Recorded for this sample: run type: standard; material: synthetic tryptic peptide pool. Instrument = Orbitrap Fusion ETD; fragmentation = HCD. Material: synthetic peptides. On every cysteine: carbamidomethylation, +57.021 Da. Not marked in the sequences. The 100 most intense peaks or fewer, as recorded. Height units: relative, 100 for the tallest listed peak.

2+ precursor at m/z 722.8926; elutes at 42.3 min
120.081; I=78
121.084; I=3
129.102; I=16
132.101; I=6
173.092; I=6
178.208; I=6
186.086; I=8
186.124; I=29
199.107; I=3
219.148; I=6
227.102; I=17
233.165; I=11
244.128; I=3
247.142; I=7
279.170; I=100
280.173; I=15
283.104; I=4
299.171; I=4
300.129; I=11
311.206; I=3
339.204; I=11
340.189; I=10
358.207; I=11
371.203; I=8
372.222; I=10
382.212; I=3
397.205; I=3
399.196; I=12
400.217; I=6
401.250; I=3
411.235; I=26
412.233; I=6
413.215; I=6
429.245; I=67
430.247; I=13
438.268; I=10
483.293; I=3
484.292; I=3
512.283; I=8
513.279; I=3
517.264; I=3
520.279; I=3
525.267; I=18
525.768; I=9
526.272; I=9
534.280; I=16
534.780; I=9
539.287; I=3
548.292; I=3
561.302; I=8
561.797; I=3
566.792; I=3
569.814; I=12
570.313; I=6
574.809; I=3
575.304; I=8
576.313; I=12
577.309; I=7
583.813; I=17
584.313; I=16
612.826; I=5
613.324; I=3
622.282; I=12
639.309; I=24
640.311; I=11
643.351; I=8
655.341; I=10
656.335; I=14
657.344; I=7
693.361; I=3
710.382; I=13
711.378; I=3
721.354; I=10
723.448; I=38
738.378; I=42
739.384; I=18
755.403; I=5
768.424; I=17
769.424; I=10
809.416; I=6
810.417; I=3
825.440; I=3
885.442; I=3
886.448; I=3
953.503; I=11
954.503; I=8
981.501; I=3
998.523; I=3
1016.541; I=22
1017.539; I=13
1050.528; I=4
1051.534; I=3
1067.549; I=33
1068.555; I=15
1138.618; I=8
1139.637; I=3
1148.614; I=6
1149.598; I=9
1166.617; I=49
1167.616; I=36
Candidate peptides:
* GKTAAPELGQNVFI (near certain, 99%)
Molecular formula: C65H105N17O20
Monoisotopic mass: 1443.7722 Da
Share of listed intensity explained: 70%
Neutral mass: 1443.771 Da
Peptide ends: one end was not made by the enzyme
Labelled peaks:
mz,ion
132.10,y1
279.17,y2
1016.54,y9
186.12,b2
358.21,b4
429.25,b5
655.34,b7
768.42,b8
825.44,b9
953.50,b10
1067.55,b11
534.28,b11²⁺
1166.62,b12
583.81,b12²⁺
998.52,y9-H2O
411.24,b5-H2O
1050.53,b11-NH3
525.27,b11-H2O²⁺
1148.61,b12-H2O
1149.60,b12-NH3
574.81,b12-H2O²⁺
575.30,b12-NH3²⁺
401.25,a5
1138.62,a12
173.09,int. TA
186.09,int. GQ
199.11,int. PE-CO
219.15,int. VF-CO
227.10,int. PE
244.13,int. TAA
247.14,int. VF
299.17,int. LGQ
300.13,int. GQN
340.19,int. PEL
372.22,int. KTAA
397.21,int. PELG
399.20,int. GQNV
413.22,int. LGQN
639.31,int. PELGQN
120.08,immonium F
121.08,immonium F isotope
280.17,y2 isotope
430.25,b5 isotope
525.77,b11-H2O²⁺ isotope
526.27,b11-H2O²⁺ 2nd isotope
534.78,b11²⁺ isotope
584.31,b12²⁺ isotope
640.31,int. PELGQN isotope
769.42,b8 isotope
954.50,b10 isotope
1017.54,y9 isotope
1051.53,b11-NH3 isotope
1068.56,b11 isotope
1167.62,b12 isotope